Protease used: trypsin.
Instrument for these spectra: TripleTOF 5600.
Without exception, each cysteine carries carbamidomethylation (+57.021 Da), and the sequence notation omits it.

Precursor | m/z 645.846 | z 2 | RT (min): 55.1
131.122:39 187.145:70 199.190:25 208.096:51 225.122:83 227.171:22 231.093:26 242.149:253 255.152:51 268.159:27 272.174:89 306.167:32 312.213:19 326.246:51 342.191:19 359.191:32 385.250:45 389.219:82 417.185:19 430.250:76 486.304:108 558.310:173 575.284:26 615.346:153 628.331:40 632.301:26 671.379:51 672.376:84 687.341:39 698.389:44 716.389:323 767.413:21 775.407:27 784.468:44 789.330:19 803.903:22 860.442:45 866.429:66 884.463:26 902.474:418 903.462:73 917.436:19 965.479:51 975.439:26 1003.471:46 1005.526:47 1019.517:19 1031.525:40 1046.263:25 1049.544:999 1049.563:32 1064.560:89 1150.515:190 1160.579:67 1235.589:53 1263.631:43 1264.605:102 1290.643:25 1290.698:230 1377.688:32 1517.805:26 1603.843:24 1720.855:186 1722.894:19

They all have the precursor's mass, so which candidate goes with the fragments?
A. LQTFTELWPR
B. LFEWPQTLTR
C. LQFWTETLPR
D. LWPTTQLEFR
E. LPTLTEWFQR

Option: C; peptide: LQFWTETLPR.

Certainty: confident, 99%
Matched peaks:
y8	1049.544
y7	902.474
y6	716.389
b2	242.149
y5	615.346
y4	486.304
y2	272.174
b2-NH3	225.122
b3	389.219
y9-NH3	1160.579
y3	385.250
y6-H2O	698.389
y8-H2O	1031.525
y7-H2O	884.463
b8	1019.517